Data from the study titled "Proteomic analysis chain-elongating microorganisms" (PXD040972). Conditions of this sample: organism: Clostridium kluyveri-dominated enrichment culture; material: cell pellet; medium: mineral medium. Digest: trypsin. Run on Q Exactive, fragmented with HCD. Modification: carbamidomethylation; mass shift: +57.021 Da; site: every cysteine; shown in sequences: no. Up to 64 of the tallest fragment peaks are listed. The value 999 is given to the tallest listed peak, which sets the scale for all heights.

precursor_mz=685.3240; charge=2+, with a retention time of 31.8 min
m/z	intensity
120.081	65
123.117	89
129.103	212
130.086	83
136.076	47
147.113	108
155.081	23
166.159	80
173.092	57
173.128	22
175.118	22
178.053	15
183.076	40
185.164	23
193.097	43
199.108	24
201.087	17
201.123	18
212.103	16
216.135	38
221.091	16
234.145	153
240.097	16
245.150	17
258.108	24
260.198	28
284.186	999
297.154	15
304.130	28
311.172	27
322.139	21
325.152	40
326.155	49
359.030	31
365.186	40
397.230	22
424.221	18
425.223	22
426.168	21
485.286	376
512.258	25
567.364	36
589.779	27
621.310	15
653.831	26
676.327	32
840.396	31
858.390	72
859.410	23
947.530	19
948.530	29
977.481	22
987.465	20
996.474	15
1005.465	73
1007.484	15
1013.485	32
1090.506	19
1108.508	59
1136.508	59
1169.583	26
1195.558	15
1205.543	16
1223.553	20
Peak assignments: 147.113 (y1), 234.145 (y2), 365.186 (y3), 512.258 (y4), 1013.485 (y8), 1169.583 (y10), 201.087 (b2), 258.108 (b3), 858.390 (b8), 1005.465 (b9), 1136.508 (b10), 1223.553 (b11), 129.103 (y1-H2O), 130.086 (y1-NH3), 216.135 (y2-H2O), 183.076 (b2-H2O), 240.097 (b3-H2O), 840.396 (b8-H2O), 987.465 (b9-H2O), 1205.543 (b11-H2O), 173.092 (a2), 1108.508 (a10), 676.327 (precursor-H2O^2), 120.081 (immonium F)
Best match: EAGVSREEFMSK, very strong
Monoisotopic mass: 1368.6344 Da
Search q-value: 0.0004
Precursor neutral mass: 1368.633 Da
Order not fixed by the main ion series: E1-A2, S5-E8